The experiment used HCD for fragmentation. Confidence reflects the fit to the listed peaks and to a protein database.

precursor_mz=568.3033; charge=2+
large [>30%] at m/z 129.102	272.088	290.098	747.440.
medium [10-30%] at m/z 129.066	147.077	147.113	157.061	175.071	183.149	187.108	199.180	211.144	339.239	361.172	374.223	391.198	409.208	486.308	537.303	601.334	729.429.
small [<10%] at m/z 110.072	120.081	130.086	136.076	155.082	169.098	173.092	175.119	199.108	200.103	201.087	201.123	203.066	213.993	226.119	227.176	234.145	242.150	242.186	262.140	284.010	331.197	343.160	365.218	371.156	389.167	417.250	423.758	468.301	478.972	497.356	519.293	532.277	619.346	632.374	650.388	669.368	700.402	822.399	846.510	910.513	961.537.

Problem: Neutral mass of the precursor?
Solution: Using (m/z − 1.00728) × 2, the mass is 1134.592 Da.

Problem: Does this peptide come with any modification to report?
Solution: Modifications to report: none.

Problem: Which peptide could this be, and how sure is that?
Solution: SSDVPIKFDK, almost certain

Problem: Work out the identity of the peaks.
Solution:
* 120.081 = immonium F
* 129.102 = y1-18
* 130.086 = y1-17
* 147.077 = a2
* 147.113 = y1
* 157.061 = b2-18
* 175.071 = b2
* 183.149 = internal PI-28
* 203.066 = internal SD
* 211.144 = internal PI
* 242.186 = internal IK
* 262.140 = y2
* 272.088 = b3-18
* 290.098 = b3
* 339.239 = internal PIK
* 361.172 = a4
* 365.218 = y6-18^2
* 371.156 = b4-18
* 374.223 = y6^2
* 389.167 = b4
* 391.198 = y3-18
* 409.208 = y3
* 423.758 = y7^2
* 486.308 = internal PIKF
* 519.293 = y4-18
* 537.303 = y4
* 601.334 = internal PIKFD
* 632.374 = y5-18
* 650.388 = y5
* 729.429 = y6-18
* 747.440 = y6
* 846.510 = y7
* 961.537 = y8